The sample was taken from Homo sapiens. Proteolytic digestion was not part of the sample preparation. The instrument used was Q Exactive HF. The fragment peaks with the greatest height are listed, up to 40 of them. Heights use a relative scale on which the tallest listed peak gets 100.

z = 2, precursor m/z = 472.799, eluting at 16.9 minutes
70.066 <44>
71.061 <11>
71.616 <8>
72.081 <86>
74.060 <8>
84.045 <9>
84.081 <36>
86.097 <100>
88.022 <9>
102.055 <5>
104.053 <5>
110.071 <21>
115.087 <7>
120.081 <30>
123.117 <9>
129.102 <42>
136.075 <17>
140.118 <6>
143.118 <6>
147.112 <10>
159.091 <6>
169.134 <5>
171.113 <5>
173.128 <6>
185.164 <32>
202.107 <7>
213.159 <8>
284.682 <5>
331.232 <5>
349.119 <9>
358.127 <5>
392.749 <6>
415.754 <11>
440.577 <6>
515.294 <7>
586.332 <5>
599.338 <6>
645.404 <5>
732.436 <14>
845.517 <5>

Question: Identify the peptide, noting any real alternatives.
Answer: VLSWKLAK, very high

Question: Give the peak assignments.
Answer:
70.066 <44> ?
71.061 <11> ?
71.616 <8> ?
72.081 <86> Imm-V
74.060 <8> ?
84.045 <9> ?
84.081 <36> Imm-K-17
86.097 <100> Imm-L/I
88.022 <9> ?
102.055 <5> ?
104.053 <5> ?
110.071 <21> ?
115.087 <7> ?
120.081 <30> ?
123.117 <9> ?
129.102 <42> y(1)-18
136.075 <17> ?
140.118 <6> ?
143.118 <6> ?
147.112 <10> y(1)
159.091 <6> Imm-W
169.134 <5> ?
171.113 <5> ?
173.128 <6> ?
185.164 <32> a(2)
202.107 <7> ?
213.159 <8> b(2)
284.682 <5> ?
331.232 <5> y(3)
349.119 <9> ?
358.127 <5> ?
392.749 <6> ?
415.754 <11> ?
440.577 <6> ?
515.294 <7> LSWK internal
586.332 <5> ?
599.338 <6> ?
645.404 <5> y(5)
732.436 <14> y(6)
845.517 <5> y(7)

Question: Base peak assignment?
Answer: The peak at m/z 86.097 is assigned to Imm-L/I, which represents the immonium ion of leucine or isoleucine.

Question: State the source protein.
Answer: Small integral membrane protein 15 (SMIM15, Q7Z3B0), residues 39 to 46.